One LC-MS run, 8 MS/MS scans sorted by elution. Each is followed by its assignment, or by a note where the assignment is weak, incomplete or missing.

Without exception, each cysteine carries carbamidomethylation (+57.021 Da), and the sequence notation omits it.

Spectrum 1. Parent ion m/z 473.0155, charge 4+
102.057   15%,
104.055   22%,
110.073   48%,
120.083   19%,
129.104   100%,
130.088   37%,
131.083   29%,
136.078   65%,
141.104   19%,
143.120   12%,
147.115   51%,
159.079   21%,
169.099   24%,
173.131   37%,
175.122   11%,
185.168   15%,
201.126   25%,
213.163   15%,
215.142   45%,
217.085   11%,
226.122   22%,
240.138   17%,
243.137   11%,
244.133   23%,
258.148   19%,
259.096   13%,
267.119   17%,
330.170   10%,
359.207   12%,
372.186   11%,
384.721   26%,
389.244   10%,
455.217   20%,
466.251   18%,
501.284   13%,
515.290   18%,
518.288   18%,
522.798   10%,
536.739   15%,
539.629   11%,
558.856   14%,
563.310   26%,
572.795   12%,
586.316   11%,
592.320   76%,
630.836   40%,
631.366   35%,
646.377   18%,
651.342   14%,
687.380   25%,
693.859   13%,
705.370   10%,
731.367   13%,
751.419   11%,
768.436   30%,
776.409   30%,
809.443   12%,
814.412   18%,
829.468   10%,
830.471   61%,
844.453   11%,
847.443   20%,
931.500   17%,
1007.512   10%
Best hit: LSADKISEIYHIELEK at M+1
Chance of being right: 99%
Explained peaks:
102.057   15% imm. E,
104.055   22% unassigned,
110.073   48% imm. H,
120.083   19% unassigned,
129.104   100% y1-H2O,
130.088   37% y1-NH3,
131.083   29% SA-CO internal,
136.078   65% imm. Y,
141.104   19% unassigned,
143.120   12% unassigned,
147.115   51% y1,
159.079   21% SA internal,
169.099   24% unassigned,
173.131   37% a2,
175.122   11% unassigned,
185.168   15% unassigned,
201.126   25% b2,
213.163   15% unassigned,
215.142   45% EI-CO internal,
217.085   11% SE internal,
226.122   22% unassigned,
240.138   17% unassigned,
243.137   11% EI internal,
244.133   23% DK internal,
258.148   19% b5++,
259.096   13% unassigned,
267.119   17% unassigned,
330.170   10% ISE internal,
359.207   12% unassigned,
372.186   11% unassigned,
384.721   26% y6++,
389.244   10% y3,
455.217   20% unassigned,
466.251   18% y7++,
501.284   13% y12+++,
515.290   18% b5,
518.288   18% y4,
522.798   10% y8++,
536.739   15% unassigned,
539.629   11% y13+++,
558.856   14% unassigned,
563.310   26% y14+++,
572.795   12% unassigned,
586.316   11% unassigned,
592.320   76% y15+++,
630.836   40% y10++,
631.366   35% unassigned,
646.377   18% unassigned,
651.342   14% unassigned,
687.380   25% y11++,
693.859   13% unassigned,
705.370   10% unassigned,
731.367   13% unassigned,
751.419   11% unassigned,
768.436   30% y6,
776.409   30% unassigned,
809.443   12% unassigned,
814.412   18% unassigned,
829.468   10% unassigned,
830.471   61% unassigned,
844.453   11% b8,
847.443   20% unassigned,
931.500   17% y7,
1007.512   10% unassigned

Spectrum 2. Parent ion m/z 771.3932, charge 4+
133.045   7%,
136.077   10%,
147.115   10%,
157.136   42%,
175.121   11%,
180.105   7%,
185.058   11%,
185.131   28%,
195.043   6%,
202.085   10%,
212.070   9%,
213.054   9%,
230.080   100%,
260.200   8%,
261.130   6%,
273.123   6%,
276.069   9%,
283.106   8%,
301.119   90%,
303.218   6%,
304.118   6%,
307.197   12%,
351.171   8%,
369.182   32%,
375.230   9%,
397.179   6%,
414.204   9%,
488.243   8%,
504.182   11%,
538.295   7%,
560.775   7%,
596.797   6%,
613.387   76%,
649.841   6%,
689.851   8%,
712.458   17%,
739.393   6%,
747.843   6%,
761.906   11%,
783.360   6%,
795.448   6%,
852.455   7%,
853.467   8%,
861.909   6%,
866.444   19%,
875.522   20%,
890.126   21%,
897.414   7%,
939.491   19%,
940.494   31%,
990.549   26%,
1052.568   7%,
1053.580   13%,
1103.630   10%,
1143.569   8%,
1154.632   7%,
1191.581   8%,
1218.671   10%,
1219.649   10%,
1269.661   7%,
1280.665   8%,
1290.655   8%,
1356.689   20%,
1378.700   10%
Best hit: DNAIAPTIHLNEADEVCDLDYVPNVKR at M+1
Chance of being right: 95%
Explained peaks:
133.045   7% imm. C(cam),
136.077   10% imm. Y,
147.115   10% unassigned,
157.136   42% AI-CO internal,
175.121   11% y1,
180.105   7% unassigned,
185.058   11% unassigned,
185.131   28% AI internal,
195.043   6% unassigned,
202.085   10% a2,
212.070   9% b2-H2O,
213.054   9% b2-NH3,
230.080   100% b2,
260.200   8% unassigned,
261.130   6% unassigned,
273.123   6% a3,
276.069   9% CD internal,
283.106   8% b3-H2O,
301.119   90% b3,
303.218   6% y2,
304.118   6% unassigned,
307.197   12% y5++,
351.171   8% unassigned,
369.182   32% unassigned,
375.230   9% unassigned,
397.179   6% b4-NH3,
414.204   9% b4,
488.243   8% unassigned,
504.182   11% DEVC internal,
538.295   7% unassigned,
560.775   7% unassigned,
596.797   6% unassigned,
613.387   76% y5,
649.841   6% unassigned,
689.851   8% y11++,
712.458   17% y6,
739.393   6% y12++,
747.843   6% unassigned,
761.906   11% unassigned,
783.360   6% unassigned,
795.448   6% unassigned,
852.455   7% unassigned,
853.467   8% unassigned,
861.909   6% unassigned,
866.444   19% y22+++,
875.522   20% y7,
890.126   21% y23+++,
897.414   7% unassigned,
939.491   19% unassigned,
940.494   31% unassigned,
990.549   26% y8,
1052.568   7% unassigned,
1053.580   13% unassigned,
1103.630   10% y9,
1143.569   8% y19++,
1154.632   7% unassigned,
1191.581   8% y20-NH3++,
1218.671   10% y10,
1219.649   10% unassigned,
1269.661   7% unassigned,
1280.665   8% unassigned,
1290.655   8% unassigned,
1356.689   20% unassigned,
1378.700   10% y11

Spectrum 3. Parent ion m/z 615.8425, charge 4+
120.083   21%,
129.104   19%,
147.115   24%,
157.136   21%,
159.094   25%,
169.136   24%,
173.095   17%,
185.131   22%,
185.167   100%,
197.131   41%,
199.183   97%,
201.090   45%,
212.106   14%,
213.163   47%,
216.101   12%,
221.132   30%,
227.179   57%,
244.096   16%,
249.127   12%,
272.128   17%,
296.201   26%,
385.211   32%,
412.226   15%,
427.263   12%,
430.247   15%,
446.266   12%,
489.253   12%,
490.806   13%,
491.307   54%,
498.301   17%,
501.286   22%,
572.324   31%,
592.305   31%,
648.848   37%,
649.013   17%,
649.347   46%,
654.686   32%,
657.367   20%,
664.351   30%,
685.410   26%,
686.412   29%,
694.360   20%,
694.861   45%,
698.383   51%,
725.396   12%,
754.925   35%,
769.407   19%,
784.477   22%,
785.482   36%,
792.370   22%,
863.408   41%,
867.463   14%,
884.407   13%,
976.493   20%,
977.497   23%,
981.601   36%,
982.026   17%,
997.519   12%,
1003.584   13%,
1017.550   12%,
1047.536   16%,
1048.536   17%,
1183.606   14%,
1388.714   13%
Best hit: ILAEAPNNQLVIWLDHKDNQK at M+1
Chance of being right: 90%
Explained peaks:
120.083   21% unassigned,
129.104   19% y1-H2O,
147.115   24% y1,
157.136   21% unassigned,
159.094   25% imm. W,
169.136   24% unassigned,
173.095   17% unassigned,
185.131   22% unassigned,
185.167   100% unassigned,
197.131   41% unassigned,
199.183   97% a2,
201.090   45% unassigned,
212.106   14% unassigned,
213.163   47% unassigned,
216.101   12% unassigned,
221.132   30% unassigned,
227.179   57% b2,
244.096   16% unassigned,
249.127   12% unassigned,
272.128   17% AEA internal,
296.201   26% unassigned,
385.211   32% y6++,
412.226   15% unassigned,
427.263   12% b4,
430.247   15% unassigned,
446.266   12% unassigned,
489.253   12% unassigned,
490.806   13% unassigned,
491.307   54% unassigned,
498.301   17% b5,
501.286   22% unassigned,
572.324   31% unassigned,
592.305   31% y9++,
648.848   37% y10++,
649.013   17% unassigned,
649.347   46% y10++ isotope,
654.686   32% y16+++,
657.367   20% unassigned,
664.351   30% unassigned,
685.410   26% unassigned,
686.412   29% unassigned,
694.360   20% unassigned,
694.861   45% unassigned,
698.383   51% y11++,
725.396   12% unassigned,
754.925   35% y12++,
769.407   19% y6,
784.477   22% unassigned,
785.482   36% unassigned,
792.370   22% unassigned,
863.408   41% unassigned,
867.463   14% y14-NH3++,
884.407   13% unassigned,
976.493   20% unassigned,
977.497   23% unassigned,
981.601   36% unassigned,
982.026   17% unassigned,
997.519   12% y8,
1003.584   13% unassigned,
1017.550   12% unassigned,
1047.536   16% unassigned,
1048.536   17% unassigned,
1183.606   14% y9,
1388.714   13% unassigned

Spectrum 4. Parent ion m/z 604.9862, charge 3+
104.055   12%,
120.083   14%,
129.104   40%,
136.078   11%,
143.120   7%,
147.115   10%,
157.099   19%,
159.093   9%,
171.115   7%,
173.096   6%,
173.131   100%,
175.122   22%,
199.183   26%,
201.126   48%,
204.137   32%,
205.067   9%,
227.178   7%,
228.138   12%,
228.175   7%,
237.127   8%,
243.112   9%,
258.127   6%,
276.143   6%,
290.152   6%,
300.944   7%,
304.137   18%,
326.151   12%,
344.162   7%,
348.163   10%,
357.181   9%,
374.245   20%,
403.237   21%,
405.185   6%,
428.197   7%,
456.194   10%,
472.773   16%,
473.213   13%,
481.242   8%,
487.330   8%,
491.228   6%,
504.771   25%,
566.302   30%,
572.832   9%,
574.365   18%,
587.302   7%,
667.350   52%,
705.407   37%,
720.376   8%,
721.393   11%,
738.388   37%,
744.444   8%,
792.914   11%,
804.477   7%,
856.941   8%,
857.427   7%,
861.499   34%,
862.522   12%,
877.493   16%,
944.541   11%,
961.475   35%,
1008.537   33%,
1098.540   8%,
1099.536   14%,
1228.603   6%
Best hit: VGAEVKDFDIATYIDR at M+1
Chance of being right: 99%
Explained peaks:
104.055   12% unassigned,
120.083   14% imm. F,
129.104   40% a2,
136.078   11% imm. Y,
143.120   7% unassigned,
147.115   10% unassigned,
157.099   19% b2,
159.093   9% unassigned,
171.115   7% unassigned,
173.096   6% unassigned,
173.131   100% unassigned,
175.122   22% y1,
199.183   26% unassigned,
201.126   48% unassigned,
204.137   32% unassigned,
205.067   9% unassigned,
227.178   7% unassigned,
228.138   12% b3,
228.175   7% unassigned,
237.127   8% unassigned,
243.112   9% unassigned,
258.127   6% unassigned,
276.143   6% unassigned,
290.152   6% y2,
300.944   7% unassigned,
304.137   18% unassigned,
326.151   12% unassigned,
344.162   7% unassigned,
348.163   10% unassigned,
357.181   9% b4,
374.245   20% unassigned,
403.237   21% y3,
405.185   6% unassigned,
428.197   7% unassigned,
456.194   10% unassigned,
472.773   16% unassigned,
473.213   13% unassigned,
481.242   8% b9++,
487.330   8% unassigned,
491.228   6% unassigned,
504.771   25% unassigned,
566.302   30% y4,
572.832   9% unassigned,
574.365   18% unassigned,
587.302   7% unassigned,
667.350   52% y5,
705.407   37% unassigned,
720.376   8% y6-H2O,
721.393   11% unassigned,
738.388   37% y6,
744.444   8% unassigned,
792.914   11% y13++,
804.477   7% unassigned,
856.941   8% y15++,
857.427   7% unassigned,
861.499   34% unassigned,
862.522   12% unassigned,
877.493   16% unassigned,
944.541   11% unassigned,
961.475   35% b9,
1008.537   33% unassigned,
1098.540   8% unassigned,
1099.536   14% unassigned,
1228.603   6% y10

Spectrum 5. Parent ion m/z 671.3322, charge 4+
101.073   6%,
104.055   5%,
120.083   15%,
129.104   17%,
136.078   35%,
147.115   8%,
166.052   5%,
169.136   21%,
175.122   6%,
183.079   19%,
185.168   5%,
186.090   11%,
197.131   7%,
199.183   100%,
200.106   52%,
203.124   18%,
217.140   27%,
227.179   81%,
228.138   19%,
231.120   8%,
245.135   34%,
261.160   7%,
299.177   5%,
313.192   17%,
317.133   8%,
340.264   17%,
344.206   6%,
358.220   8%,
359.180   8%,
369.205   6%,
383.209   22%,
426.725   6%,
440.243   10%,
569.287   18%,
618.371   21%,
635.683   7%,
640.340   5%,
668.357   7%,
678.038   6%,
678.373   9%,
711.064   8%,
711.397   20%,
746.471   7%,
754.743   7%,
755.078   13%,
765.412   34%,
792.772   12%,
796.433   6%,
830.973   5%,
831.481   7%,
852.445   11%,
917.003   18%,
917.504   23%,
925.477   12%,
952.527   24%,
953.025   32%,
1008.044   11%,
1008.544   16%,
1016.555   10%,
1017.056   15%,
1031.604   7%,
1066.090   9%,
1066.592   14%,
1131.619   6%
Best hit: AQLLYDFLDHSDFYTSPVEAGHR at M+1
Chance of being right: 90%
Explained peaks:
101.073   6% imm. Q,
104.055   5% unassigned,
120.083   15% imm. F,
129.104   17% unassigned,
136.078   35% imm. Y,
147.115   8% unassigned,
166.052   5% unassigned,
169.136   21% unassigned,
175.122   6% y1,
183.079   19% b2-NH3,
185.168   5% unassigned,
186.090   11% unassigned,
197.131   7% unassigned,
199.183   100% unassigned,
200.106   52% b2,
203.124   18% unassigned,
217.140   27% unassigned,
227.179   81% unassigned,
228.138   19% unassigned,
231.120   8% unassigned,
245.135   34% unassigned,
261.160   7% unassigned,
299.177   5% unassigned,
313.192   17% b3,
317.133   8% unassigned,
340.264   17% unassigned,
344.206   6% unassigned,
358.220   8% unassigned,
359.180   8% unassigned,
369.205   6% y3,
383.209   22% y7++,
426.725   6% y8++,
440.243   10% y4,
569.287   18% y5,
618.371   21% unassigned,
635.683   7% unassigned,
640.340   5% unassigned,
668.357   7% y6,
678.038   6% unassigned,
678.373   9% unassigned,
711.064   8% unassigned,
711.397   20% unassigned,
746.471   7% unassigned,
754.743   7% unassigned,
755.078   13% unassigned,
765.412   34% y7,
792.772   12% unassigned,
796.433   6% unassigned,
830.973   5% unassigned,
831.481   7% unassigned,
852.445   11% y8,
917.003   18% unassigned,
917.504   23% unassigned,
925.477   12% unassigned,
952.527   24% unassigned,
953.025   32% unassigned,
1008.044   11% unassigned,
1008.544   16% unassigned,
1016.555   10% unassigned,
1017.056   15% unassigned,
1031.604   7% unassigned,
1066.090   9% unassigned,
1066.592   14% unassigned,
1131.619   6% unassigned

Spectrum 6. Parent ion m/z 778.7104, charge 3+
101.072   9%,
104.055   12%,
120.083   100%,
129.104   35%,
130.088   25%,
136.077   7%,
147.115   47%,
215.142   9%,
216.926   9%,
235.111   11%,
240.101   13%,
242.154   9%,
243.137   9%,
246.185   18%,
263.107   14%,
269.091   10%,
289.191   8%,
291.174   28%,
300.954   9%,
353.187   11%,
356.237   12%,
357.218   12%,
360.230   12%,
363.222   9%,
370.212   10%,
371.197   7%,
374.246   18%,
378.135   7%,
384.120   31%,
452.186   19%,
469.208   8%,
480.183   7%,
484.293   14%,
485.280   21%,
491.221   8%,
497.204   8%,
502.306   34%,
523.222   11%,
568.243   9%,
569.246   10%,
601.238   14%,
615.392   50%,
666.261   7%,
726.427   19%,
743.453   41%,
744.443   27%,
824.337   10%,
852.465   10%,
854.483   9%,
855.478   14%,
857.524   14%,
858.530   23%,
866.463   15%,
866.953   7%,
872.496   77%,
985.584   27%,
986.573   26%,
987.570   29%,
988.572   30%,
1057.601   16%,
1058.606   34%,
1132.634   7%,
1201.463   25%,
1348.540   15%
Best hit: MKDNSM[Oxidation]TFDDFLEQLQQVK at M+1
Chance of being right: 55%
Close rivals: M[Oxidation]KDNSMTFDDFLEQLQQVK at M+1 [40%]
Explained peaks under the best match:
101.072   9% imm. Q,
104.055   12% imm. M,
120.083   100% imm. F,
129.104   35% y1-H2O,
130.088   25% y1-NH3,
136.077   7% unassigned,
147.115   47% y1,
215.142   9% LE-CO internal,
216.926   9% unassigned,
235.111   11% FD-CO internal,
240.101   13% unassigned,
242.154   9% QL internal,
243.137   9% LE internal,
246.185   18% y2,
263.107   14% FD internal,
269.091   10% unassigned,
289.191   8% unassigned,
291.174   28% unassigned,
300.954   9% unassigned,
353.187   11% LEQ-H2O internal,
356.237   12% y3-H2O,
357.218   12% y3-NH3,
360.230   12% unassigned,
363.222   9% unassigned,
370.212   10% QLQ internal,
371.197   7% LEQ internal,
374.246   18% y3,
378.135   7% FDD internal,
384.120   31% unassigned,
452.186   19% unassigned,
469.208   8% unassigned,
480.183   7% unassigned,
484.293   14% y8-H2O++,
485.280   21% y4-NH3,
491.221   8% DDFL internal,
497.204   8% unassigned,
502.306   34% y4,
523.222   11% unassigned,
568.243   9% unassigned,
569.246   10% unassigned,
601.238   14% b10++,
615.392   50% y5,
666.261   7% b11-NH3++,
726.427   19% y6-NH3,
743.453   41% y6,
744.443   27% unassigned,
824.337   10% b7,
852.465   10% unassigned,
854.483   9% y7-H2O,
855.478   14% y7-NH3,
857.524   14% unassigned,
858.530   23% unassigned,
866.463   15% unassigned,
866.953   7% unassigned,
872.496   77% y7,
985.584   27% y8,
986.573   26% unassigned,
987.570   29% unassigned,
988.572   30% unassigned,
1057.601   16% unassigned,
1058.606   34% unassigned,
1132.634   7% unassigned,
1201.463   25% b10,
1348.540   15% b11

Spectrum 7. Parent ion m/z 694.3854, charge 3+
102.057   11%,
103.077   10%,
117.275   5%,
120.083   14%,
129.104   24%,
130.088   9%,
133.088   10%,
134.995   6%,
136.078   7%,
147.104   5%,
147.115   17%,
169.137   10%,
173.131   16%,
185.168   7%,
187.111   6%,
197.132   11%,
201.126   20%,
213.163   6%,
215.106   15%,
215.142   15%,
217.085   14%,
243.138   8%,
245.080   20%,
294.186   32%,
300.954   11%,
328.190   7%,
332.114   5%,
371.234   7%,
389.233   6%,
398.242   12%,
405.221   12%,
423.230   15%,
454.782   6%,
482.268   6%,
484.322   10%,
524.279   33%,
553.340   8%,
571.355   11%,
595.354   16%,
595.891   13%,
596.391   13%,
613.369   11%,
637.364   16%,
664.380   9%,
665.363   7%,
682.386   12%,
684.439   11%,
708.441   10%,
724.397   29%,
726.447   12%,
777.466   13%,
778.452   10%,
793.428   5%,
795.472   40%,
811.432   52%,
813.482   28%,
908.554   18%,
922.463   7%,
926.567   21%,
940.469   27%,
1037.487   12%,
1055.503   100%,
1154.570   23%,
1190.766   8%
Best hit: EIKEIISLVDESSLTEFK at M+1
Chance of being right: 99%
Explained peaks:
102.057   11% a1,
103.077   10% unassigned,
117.275   5% unassigned,
120.083   14% imm. F,
129.104   24% y1-H2O,
130.088   9% y1-NH3,
133.088   10% unassigned,
134.995   6% unassigned,
136.078   7% unassigned,
147.104   5% unassigned,
147.115   17% y1,
169.137   10% unassigned,
173.131   16% IS-CO internal,
185.168   7% LV-CO internal,
187.111   6% VD-CO internal,
197.132   11% unassigned,
201.126   20% IS internal,
213.163   6% LV internal,
215.106   15% VD internal,
215.142   15% a2,
217.085   14% ES internal,
243.138   8% b2,
245.080   20% DE internal,
294.186   32% y2,
300.954   11% unassigned,
328.190   7% LVD internal,
332.114   5% DES internal,
371.234   7% b3,
389.233   6% unassigned,
398.242   12% b7-H2O++,
405.221   12% y3-H2O,
423.230   15% y3,
454.782   6% b8-H2O++,
482.268   6% b4-H2O,
484.322   10% IKEI internal,
524.279   33% y4,
553.340   8% unassigned,
571.355   11% unassigned,
595.354   16% b5-H2O,
595.891   13% unassigned,
596.391   13% unassigned,
613.369   11% b5,
637.364   16% y5,
664.380   9% unassigned,
665.363   7% unassigned,
682.386   12% unassigned,
684.439   11% unassigned,
708.441   10% b6-H2O,
724.397   29% y6,
726.447   12% b6,
777.466   13% unassigned,
778.452   10% unassigned,
793.428   5% unassigned,
795.472   40% b7-H2O,
811.432   52% y7,
813.482   28% b7,
908.554   18% b8-H2O,
922.463   7% y8-H2O,
926.567   21% b8,
940.469   27% y8,
1037.487   12% y9-H2O,
1055.503   100% y9,
1154.570   23% y10,
1190.766   8% unassigned

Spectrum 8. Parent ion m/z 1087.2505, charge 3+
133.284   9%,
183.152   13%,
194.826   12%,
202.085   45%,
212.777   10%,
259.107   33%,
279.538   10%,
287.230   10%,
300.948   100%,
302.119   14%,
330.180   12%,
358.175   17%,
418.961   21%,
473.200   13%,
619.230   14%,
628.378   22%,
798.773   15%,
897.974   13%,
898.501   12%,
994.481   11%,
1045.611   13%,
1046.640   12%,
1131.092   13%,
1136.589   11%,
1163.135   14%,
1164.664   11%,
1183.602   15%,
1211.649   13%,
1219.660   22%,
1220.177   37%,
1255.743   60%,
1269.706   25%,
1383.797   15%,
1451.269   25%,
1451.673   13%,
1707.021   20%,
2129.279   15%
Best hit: NSGVDTFVLGCTHYPLLQPIIENVLGSSVK at M+2
Chance of being right: 90%
Explained peaks:
133.284   9% unassigned,
183.152   13% unassigned,
194.826   12% unassigned,
202.085   45% b2,
212.777   10% unassigned,
259.107   33% b3,
279.538   10% unassigned,
287.230   10% unassigned,
300.948   100% unassigned,
302.119   14% unassigned,
330.180   12% a4,
358.175   17% b4,
418.961   21% unassigned,
473.200   13% b5,
619.230   14% unassigned,
628.378   22% y12++,
798.773   15% unassigned,
897.974   13% unassigned,
898.501   12% unassigned,
994.481   11% unassigned,
1045.611   13% y10,
1046.640   12% unassigned,
1131.092   13% unassigned,
1136.589   11% unassigned,
1163.135   14% y21++,
1164.664   11% unassigned,
1183.602   15% unassigned,
1211.649   13% unassigned,
1219.660   22% y22++,
1220.177   37% unassigned,
1255.743   60% y12,
1269.706   25% unassigned,
1383.797   15% y13,
1451.269   25% unassigned,
1451.673   13% unassigned,
1707.021   20% y16,
2129.279   15% unassigned

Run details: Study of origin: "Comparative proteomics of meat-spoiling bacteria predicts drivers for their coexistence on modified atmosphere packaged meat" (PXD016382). Protease for the digest: trypsin. MS/MS on Q Exactive HF-X, fragmentation by HCD.